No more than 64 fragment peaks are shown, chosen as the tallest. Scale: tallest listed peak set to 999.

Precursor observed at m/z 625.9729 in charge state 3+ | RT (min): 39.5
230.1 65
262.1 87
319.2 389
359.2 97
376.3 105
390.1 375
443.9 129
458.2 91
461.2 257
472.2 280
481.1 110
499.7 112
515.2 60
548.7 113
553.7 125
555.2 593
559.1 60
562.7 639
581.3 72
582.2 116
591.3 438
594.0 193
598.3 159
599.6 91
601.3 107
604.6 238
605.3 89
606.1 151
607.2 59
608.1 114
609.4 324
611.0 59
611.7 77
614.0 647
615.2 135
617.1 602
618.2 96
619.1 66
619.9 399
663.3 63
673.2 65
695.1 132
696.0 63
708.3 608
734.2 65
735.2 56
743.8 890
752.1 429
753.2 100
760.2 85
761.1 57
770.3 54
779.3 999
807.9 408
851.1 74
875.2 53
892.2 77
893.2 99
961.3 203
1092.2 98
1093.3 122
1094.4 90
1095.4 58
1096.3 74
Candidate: (tmt)-LESGGSSGGYGAYAAGSR (prob. 0.99)
PTMs: a TMT 6/10/11-plex tag on the N-terminus
Molecular formula: C76[13C]4H123N22[15N]O29
Calculated mass: 1874.8962 Da
Backbone bonds with an ion: 11 of 17
From protein: SH3 and multiple ankyrin repeat domains protein 1 (Shank1, D3YZU1)
Residues: 1305-1322
Protein's organism: Mus musculus
Precursor neutral mass: 1874.897 Da
Stretches of unproven order: L1-E2, S3-G5, A12-Y13, S17-R18
Ion assignments: {"262.1": "y_2", "319.2": "y_3", "390.1": "y_4", "458.2": "y_9(2+)", "461.2": "y_5", "472.2": "b_2", "481.1": "b_9(2+)", "515.2": "y_11(2+)", "553.7": "b_10-18(2+)", "562.7": "b_10(2+)", "582.2": "b_11-18(2+)", "591.3": "b_11(2+)", "598.3": "b_4-18", "606.1": "y_6-18", "619.9": "p-18(3+)", "673.2": "b_5", "708.3": "b_13(2+)", "734.2": "y_8-18", "743.8": "b_14(2+)", "752.1": "y_8", "753.2": "y_8 13C", "760.2": "b_6", "770.3": "b_15-18(2+)", "779.3": "b_15(2+)", "807.9": "b_16(2+)", "961.3": "b_9"}

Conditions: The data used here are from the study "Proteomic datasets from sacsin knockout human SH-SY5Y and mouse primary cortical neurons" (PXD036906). Sample species: Mus musculus. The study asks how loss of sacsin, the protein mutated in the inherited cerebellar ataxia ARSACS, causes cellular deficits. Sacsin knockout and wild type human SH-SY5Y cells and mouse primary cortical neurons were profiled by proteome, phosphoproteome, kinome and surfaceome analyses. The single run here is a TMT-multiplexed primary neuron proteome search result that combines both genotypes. The protease used was trypsin. These are CID spectra. Fragments were measured at unit resolution, so match them within 0.5 m/z.